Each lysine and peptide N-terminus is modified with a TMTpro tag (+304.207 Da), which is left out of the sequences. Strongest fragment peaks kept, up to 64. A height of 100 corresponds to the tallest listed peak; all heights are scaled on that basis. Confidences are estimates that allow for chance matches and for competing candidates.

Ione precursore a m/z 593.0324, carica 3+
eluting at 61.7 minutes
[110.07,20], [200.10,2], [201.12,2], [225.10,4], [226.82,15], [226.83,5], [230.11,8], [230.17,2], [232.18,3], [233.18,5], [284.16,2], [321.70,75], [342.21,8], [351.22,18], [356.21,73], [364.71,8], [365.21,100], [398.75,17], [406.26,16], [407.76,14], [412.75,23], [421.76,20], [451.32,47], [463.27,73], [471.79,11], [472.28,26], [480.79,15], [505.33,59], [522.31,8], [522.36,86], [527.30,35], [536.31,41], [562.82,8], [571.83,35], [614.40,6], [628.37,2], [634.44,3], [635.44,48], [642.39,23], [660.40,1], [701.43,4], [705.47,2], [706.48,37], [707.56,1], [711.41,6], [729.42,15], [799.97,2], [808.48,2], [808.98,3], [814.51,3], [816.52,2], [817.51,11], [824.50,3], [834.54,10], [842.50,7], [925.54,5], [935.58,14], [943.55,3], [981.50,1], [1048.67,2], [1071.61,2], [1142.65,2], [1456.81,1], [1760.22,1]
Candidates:
  TVHSLTQALAK - 0.99
Molecular formula: C67[13C]14H139N17[15N]4O22; Theoretical neutral mass: 1776.0755 Da; Precursor mass error: -0.1 ppm; Matched intensity: 86%; Bond coverage: 10 of 10; Measured neutral mass: 1776.075 Da
Assignments: y1+ = 451.32 | y2+ = 522.36 | y3+ = 635.44 | y4+ = 706.48 | y5+ = 834.54 | y6+ = 935.58 | y7+ = 1048.67 | b1+ = 406.26 | b2+ = 505.33 | b3+ = 642.39 | b3++ = 321.70 | b4+ = 729.42 | b4++ = 365.21 | b5+ = 842.50 | b5++ = 421.76 | b6+ = 943.55 | b6++ = 472.28 | b7+ = 1071.61 | b7++ = 536.31 | b8+ = 1142.65 | b8++ = 571.83 | b9++ = 628.37 | y5-NH3+ = 817.51 | b4-H2O+ = 711.41 | b4-H2O++ = 356.21 | b5-H2O+ = 824.50 | b5-H2O++ = 412.75 | b6-H2O+ = 925.54 | b6-H2O++ = 463.27 | b7-H2O++ = 527.30 | b8-H2O++ = 562.82 | a3+ = 614.40 | a4+ = 701.43 | a5+ = 814.51 | int. QA = 200.10 | int. SL = 201.12 | int. HS = 225.10 | int. TQ = 230.11 | immonium H = 110.07

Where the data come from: Protease: trypsin. Spectra from Orbitrap Fusion Lumos.